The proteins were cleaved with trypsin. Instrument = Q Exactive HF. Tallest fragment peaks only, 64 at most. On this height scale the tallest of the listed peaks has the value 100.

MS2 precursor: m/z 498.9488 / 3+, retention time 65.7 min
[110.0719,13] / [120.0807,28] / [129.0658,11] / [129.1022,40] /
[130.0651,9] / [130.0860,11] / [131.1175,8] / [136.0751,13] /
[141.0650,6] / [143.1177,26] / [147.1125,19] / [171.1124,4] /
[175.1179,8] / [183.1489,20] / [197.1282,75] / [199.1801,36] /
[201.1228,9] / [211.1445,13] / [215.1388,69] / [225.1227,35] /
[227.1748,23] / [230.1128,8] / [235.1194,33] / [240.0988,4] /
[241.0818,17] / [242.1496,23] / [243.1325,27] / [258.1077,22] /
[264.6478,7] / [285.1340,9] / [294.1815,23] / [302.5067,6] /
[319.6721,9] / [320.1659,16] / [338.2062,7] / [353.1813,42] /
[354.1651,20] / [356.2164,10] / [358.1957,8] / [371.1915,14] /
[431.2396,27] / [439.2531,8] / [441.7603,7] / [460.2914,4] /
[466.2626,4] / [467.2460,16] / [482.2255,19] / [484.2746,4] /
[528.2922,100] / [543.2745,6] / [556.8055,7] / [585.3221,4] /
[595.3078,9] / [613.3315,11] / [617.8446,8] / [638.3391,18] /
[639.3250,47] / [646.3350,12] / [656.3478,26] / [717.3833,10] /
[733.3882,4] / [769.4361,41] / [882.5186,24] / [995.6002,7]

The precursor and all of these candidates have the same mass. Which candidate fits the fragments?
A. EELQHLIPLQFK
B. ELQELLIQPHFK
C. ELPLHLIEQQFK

Answer: B, ELQELLIQPHFK. Matched fragment ions of the b and y series: 3 for A, 12 for B and 3 for C.

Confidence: 99%
Assignments:
147.1125 y1
294.1815 y2
431.2396 y3
528.2922 y4
264.6478 y4^2
656.3478 y5
769.4361 y6
882.5186 y7
441.7603 y7^2
995.6002 y8
243.1325 b2
371.1915 b3
129.1022 y1-18
130.0860 y1-17
639.3250 y5-17
320.1659 y5-17^2
617.8446 y10-18^2
225.1227 b2-18
353.1813 b3-18
354.1651 b3-17
482.2255 b4-18
595.3078 b5-18
215.1388 a2
199.1801 int LL-28
227.1748 int LL
230.1128 int QE-28
235.1194 int PH
240.0988 int QE-18
242.1496 int LQ
258.1077 int QE
285.1340 int HF
338.2062 int ELL-18
356.2164 int ELL
484.2746 int LQEL
110.0719 immonium H
120.0807 immonium F